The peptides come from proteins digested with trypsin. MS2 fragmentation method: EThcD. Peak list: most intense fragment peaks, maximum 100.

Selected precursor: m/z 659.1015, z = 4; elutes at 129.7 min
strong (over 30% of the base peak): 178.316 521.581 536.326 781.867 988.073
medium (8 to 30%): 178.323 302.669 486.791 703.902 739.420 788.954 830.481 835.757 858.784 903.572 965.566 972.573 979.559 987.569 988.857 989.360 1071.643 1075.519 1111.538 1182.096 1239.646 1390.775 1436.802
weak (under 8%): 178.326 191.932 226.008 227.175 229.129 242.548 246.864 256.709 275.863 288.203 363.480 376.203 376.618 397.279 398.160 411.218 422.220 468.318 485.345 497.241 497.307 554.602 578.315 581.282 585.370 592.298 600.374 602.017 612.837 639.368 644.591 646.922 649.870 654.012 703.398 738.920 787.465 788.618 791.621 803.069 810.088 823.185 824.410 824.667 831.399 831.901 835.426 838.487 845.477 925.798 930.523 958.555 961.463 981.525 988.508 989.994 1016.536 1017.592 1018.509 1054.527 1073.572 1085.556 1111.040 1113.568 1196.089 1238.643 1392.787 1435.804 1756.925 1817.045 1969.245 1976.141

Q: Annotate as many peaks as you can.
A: b2 at 227.175 | y2 at 288.203 | b4 at 397.279 | z7 2+ at 411.218 | b5 at 468.318 | c5 at 485.345 | z9 2+ at 497.241 | y14 3+ at 521.581 | y15 3+ at 554.602 | y16 3+ at 592.298 | c6 at 600.374 | y14 2+ at 781.867 | y22 3+ at 803.069 | y15 2+ at 831.399 | y15 2+ isotope at 831.901 | z23 3+ at 835.426 | z23 3+ isotope at 835.757 | z17 2+ at 961.463 | b9 at 972.573 | b10 at 1071.643 | z19 2+ at 1075.519 | z20 2+ at 1111.040 | z20 2+ isotope at 1111.538 | c21 2+ at 1113.568 | c22 2+ at 1182.096 | z22 2+ at 1196.089 | c23 2+ at 1238.643 | c16 at 1756.925

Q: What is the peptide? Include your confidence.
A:
1. LLAVADLYLVPNMNPDGAFHGHLR (fairly confident, 90%)

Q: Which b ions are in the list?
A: b2, b4, b5, b9 and b10.

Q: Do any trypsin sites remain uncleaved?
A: Missed cleavages: none.